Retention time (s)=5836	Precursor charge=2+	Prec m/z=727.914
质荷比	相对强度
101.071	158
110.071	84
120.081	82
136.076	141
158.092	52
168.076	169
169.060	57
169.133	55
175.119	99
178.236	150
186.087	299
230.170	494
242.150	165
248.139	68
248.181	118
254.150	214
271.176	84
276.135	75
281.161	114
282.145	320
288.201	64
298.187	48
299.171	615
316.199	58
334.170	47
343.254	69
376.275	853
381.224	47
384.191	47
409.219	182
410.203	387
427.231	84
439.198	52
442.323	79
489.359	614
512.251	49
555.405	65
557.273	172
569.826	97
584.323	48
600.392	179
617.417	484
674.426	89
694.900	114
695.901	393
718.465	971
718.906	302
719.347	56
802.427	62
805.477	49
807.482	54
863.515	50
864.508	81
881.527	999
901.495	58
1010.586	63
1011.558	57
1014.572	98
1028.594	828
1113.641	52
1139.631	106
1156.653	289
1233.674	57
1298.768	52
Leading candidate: QGIQFYTQLK[+229.1629]
Confidence: 99%
Molecular formula: C65[13C]4H108N15[15N]O18
Calculated monoisotopic mass: 1453.8132 Da
Backbone bonds with an ion: 8 of 9
Protein match: methylmalonate-semialdehyde dehydrogenase (CoA acylating) (ALDH6A1, A0ABI8AAA9)
Location: 536-545
Protein's organism: Felis catus
Order not shown by the fragments: Q1-G2
Assigned peaks: a1 at 101.071; immonium F at 120.081; immonium Y at 136.076; a2 at 158.092; b2-18 at 168.076; b2-17 at 169.060; b2 at 186.087; tag ion at 230.170; internal IQ at 242.150; internal QF-28 at 248.139; a3 at 271.176; internal QF at 276.135; b3-18 at 281.161; b3-17 at 282.145; b3 at 299.171; y1 at 376.275; b4-18 at 409.219; b4-17 at 410.203; b4 at 427.231; internal QFY at 439.198; y2 at 489.359; b5-17 at 557.273; y7-18(2+) at 569.826; y3-17 at 600.392; y3 at 617.417; y4 at 718.465; precursor-18(2+) at 718.906; b6-18 at 719.347; y5-18 at 863.515; y5-17 at 864.508; y5 at 881.527; y6-18 at 1010.586; y6 at 1028.594; y7-17 at 1139.631; y7 at 1156.653

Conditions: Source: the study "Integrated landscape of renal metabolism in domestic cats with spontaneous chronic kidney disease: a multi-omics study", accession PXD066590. The sample comes from Felis catus. Digestion of the proteins employed trypsin. MS used: Orbitrap Fusion Lumos.